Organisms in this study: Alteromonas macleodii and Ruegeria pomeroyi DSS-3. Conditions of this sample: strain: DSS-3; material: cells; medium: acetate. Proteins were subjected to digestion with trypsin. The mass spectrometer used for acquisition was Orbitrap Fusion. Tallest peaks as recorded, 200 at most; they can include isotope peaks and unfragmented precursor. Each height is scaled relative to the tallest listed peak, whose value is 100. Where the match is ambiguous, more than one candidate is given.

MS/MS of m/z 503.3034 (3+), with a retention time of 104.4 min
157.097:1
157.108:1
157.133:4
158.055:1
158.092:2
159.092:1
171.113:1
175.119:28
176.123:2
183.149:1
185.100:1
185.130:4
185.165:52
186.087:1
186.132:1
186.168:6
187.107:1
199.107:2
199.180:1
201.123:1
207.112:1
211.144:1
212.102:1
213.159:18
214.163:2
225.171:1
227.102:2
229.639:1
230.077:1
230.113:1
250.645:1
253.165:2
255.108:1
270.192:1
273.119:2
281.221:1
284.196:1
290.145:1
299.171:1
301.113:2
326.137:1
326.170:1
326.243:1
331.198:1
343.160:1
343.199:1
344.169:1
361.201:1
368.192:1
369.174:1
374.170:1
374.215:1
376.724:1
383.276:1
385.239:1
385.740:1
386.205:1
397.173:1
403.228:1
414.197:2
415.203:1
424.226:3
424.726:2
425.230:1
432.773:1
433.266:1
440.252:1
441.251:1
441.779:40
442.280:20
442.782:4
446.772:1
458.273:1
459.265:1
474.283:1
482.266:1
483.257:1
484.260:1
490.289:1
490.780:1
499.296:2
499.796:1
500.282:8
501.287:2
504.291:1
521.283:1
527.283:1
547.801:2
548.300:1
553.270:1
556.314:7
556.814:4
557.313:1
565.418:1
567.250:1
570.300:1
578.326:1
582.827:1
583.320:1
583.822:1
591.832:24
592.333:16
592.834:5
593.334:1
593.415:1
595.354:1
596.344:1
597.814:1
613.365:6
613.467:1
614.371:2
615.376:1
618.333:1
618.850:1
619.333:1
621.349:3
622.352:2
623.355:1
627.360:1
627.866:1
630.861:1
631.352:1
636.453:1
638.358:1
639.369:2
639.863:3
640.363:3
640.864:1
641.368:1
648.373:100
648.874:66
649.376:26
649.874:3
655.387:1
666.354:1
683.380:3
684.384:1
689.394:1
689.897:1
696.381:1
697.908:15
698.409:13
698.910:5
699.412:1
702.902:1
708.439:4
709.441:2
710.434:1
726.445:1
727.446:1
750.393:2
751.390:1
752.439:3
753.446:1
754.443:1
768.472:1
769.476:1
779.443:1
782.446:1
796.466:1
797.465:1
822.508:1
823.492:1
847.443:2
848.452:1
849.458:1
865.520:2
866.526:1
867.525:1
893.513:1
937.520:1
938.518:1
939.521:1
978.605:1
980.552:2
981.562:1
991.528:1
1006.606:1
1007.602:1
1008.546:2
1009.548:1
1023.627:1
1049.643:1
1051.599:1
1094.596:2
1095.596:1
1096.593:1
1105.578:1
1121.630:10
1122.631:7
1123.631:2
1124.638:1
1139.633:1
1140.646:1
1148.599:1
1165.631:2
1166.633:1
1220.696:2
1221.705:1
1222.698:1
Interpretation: LVLANDLRLPLDR
Est. probability: 0.99
Other contenders: nothing close
Mods: none | Chemical formula: C67H118N20O19 | Monoisotopic mass: 1506.8882 Da | Error: +0.1 ppm | Explained intensity: 85% | Organism: Ruegeria pomeroyi
Ions assigned: {"175.12": "y1", "290.15": "y2", "403.23": "y3", "500.28": "y4", "250.65": "y4(2+)", "613.37": "y5", "385.24": "y6(2+)", "441.78": "y7(2+)", "499.30": "y8(2+)", "556.31": "y9(2+)", "591.83": "y10(2+)", "648.37": "y11(2+)", "697.91": "y12(2+)", "213.16": "b2", "326.24": "b3", "157.11": "y1-18", "158.09": "y1-17", "273.12": "y2-17", "386.21": "y3-17", "482.27": "y4-18", "483.26": "y4-17", "595.35": "y5-18", "596.34": "y5-17", "752.44": "y6-17", "376.72": "y6-17(2+)", "865.52": "y7-17", "432.77": "y7-18(2+)", "433.27": "y7-17(2+)", "980.55": "y8-17", "490.29": "y8-18(2+)", "490.78": "y8-17(2+)", "1094.60": "y9-17", "547.80": "y9-17(2+)", "1165.63": "y10-17", "582.83": "y10-18(2+)", "583.32": "y10-17(2+)", "639.37": "y11-18(2+)", "639.86": "y11-17(2+)", "689.39": "y12-17(2+)", "185.17": "a2", "157.13": "int LA-28", "183.15": "int LP-28", "185.13": "int LA", "186.09": "int AN", "211.14": "int LP", "230.08": "int ND", "270.19": "int LR", "284.20": "int VLA", "299.17": "int LAN", "301.11": "int AND", "326.17": "int PLD", "343.16": "int NDL", "383.28": "int LRL", "414.20": "int LAND", "176.12": "y1 M+1", "186.13": "int LA M+1", "186.17": "a2 M+1", "214.16": "b2 M+1", "385.74": "y6(2+) M+1", "415.20": "int LAND M+1", "442.28": "y7(2+) M+1", "442.78": "y7(2+) M+2", "484.26": "y4-17 M+1", "499.80": "y8(2+) M+1", "501.29": "y4 M+1", "548.30": "y9-17(2+) M+1", "556.81": "y9(2+) M+1", "557.31": "y9(2+) M+2", "583.82": "y10-17(2+) M+1", "592.33": "y10(2+) M+1", "592.83": "y10(2+) M+2", "593.33": "y10(2+) M+3", "614.37": "y5 M+1", "615.38": "y5 M+2", "640.36": "y11-17(2+) M+1", "640.86": "y11-17(2+) M+2", "641.37": "y11-17(2+) M+3", "648.87": "y11(2+) M+1", "649.38": "y11(2+) M+2", "649.87": "y11(2+) M+3", "689.90": "y12-17(2+) M+1", "698.41": "y12(2+) M+1", "698.91": "y12(2+) M+2", "699.41": "y12(2+) M+3", "753.45": "y6-17 M+1", "754.44": "y6-17 M+2", "866.53": "y7-17 M+1", "867.53": "y7-17 M+2", "981.56": "y8-17 M+1", "1095.60": "y9-17 M+1", "1096.59": "y9-17 M+2", "1166.63": "y10-17 M+1"}